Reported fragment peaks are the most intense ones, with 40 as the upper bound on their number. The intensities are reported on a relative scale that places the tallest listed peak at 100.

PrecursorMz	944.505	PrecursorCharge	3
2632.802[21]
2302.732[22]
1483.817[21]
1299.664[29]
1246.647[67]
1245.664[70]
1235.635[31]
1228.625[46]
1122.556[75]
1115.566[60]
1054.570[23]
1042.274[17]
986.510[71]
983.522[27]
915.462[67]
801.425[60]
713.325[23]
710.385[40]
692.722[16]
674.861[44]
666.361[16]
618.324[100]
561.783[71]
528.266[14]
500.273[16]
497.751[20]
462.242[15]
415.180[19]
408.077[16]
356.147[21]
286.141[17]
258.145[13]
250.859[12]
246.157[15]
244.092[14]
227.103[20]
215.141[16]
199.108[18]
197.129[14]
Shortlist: {"HTGTSASAPLAAGIIALALEANPELTWR": "fairly high"}
Modifications: none
Molecular formula: C126H203N35O39
Calculated monoisotopic mass: 2830.4977 Da
Measured neutral mass: 2830.493 Da
Residues whose order the peaks leave open: H1-A8, P9-A11, A12-G13, P23-L25, T26-R28
Fragment ions:
int LT-H2O: 197.129
int PE-CO: 199.108
int LT: 215.141
int PE: 227.103
y3: 462.242
b11²⁺: 497.751
b13²⁺: 561.783
b14²⁺: 618.324
b15²⁺: 674.861
b16²⁺: 710.385
b8: 713.325
y6: 801.425
y7: 915.462
y8: 986.510
y9: 1115.566
b13: 1122.556
y10: 1228.625
b14: 1235.635
y11: 1299.664
y13: 1483.817

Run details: The protein sample was treated with trypsin for digestion. Fragmentation = HCD.